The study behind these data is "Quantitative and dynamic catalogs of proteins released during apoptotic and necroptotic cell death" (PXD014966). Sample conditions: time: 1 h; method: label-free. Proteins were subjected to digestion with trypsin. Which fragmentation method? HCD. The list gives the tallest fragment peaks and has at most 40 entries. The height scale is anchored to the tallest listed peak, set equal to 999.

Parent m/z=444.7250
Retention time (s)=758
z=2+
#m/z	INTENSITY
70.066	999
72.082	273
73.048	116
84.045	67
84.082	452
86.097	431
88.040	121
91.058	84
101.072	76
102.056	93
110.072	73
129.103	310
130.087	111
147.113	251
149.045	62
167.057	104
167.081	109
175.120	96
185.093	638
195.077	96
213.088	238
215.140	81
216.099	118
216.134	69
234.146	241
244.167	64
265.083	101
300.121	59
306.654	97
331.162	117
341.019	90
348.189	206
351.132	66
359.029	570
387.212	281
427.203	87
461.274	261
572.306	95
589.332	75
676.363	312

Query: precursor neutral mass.
The m/z less the proton mass (1.00728), all multiplied by 2, is 887.435 Da.

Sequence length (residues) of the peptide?
Length: 8 residues.

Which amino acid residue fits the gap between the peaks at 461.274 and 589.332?
Subtraction gives 128.058, which matches the residue mass of glutamine (Q) (128.059).

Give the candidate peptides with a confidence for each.
DPSQLNSK (almost certain, 99%)

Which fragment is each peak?
70.066 imm. P; 84.045 imm. Q-NH3; 84.082 imm. K-NH3; 86.097 imm. L/I; 88.040 a(1); 101.072 imm. Q; 129.103 y(1)-H2O; 130.087 y(1)-NH3; 147.113 y(1); 185.093 a(2); 195.077 b(2)-H2O; 213.088 b(2); 216.099 internal SQ; 216.134 y(2)-H2O; 234.146 y(2); 300.121 b(3); 331.162 y(3)-NH3; 348.189 y(3); 387.212 y(7)++; 461.274 y(4); 572.306 y(5)-NH3; 589.332 y(5); 676.363 y(6)

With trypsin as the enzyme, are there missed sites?
The peptide contains none.